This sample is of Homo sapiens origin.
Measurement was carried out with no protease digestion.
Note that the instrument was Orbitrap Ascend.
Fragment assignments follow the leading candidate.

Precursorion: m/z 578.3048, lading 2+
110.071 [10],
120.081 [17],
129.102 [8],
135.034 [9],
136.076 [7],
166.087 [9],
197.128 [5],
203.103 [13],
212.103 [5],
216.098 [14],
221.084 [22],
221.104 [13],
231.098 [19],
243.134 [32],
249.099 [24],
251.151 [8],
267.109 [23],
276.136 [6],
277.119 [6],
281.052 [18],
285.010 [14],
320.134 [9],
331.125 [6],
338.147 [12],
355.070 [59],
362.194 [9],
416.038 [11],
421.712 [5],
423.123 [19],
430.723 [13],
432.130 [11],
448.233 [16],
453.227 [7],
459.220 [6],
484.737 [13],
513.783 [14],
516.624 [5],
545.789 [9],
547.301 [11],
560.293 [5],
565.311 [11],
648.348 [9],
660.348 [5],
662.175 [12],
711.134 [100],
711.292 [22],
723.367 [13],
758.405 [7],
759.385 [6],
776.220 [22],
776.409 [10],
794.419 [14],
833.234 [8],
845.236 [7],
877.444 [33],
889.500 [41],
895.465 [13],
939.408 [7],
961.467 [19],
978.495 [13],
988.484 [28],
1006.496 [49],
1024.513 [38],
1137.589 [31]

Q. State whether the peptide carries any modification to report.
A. No reportable modification.

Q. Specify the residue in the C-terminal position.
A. Leucine or isoleucine, i.e. L/I.

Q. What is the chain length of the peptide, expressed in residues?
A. 10 residues long.

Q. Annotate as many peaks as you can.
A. imm(H) 110.071 | y2-H2O 243.134 | b2-H2O 249.099 | b2 267.109 | b3-H2O 320.134 | b3 338.147 | y3 362.194 | b8++ 448.233 | y9++ 513.783 | b5-H2O 547.301 | b5 565.311 | b6-H2O 648.348 | b7-H2O 776.409 | b7 794.419 | b8-H2O 877.444 | y8 889.500 | b8 895.465 | b9-H2O 1006.496 | b9 1024.513

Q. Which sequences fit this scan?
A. EHAKVTQTEL 0.99

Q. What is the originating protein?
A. A-kinase anchor protein 9 (AKAP9, Q99996), residues 1869 to 1878.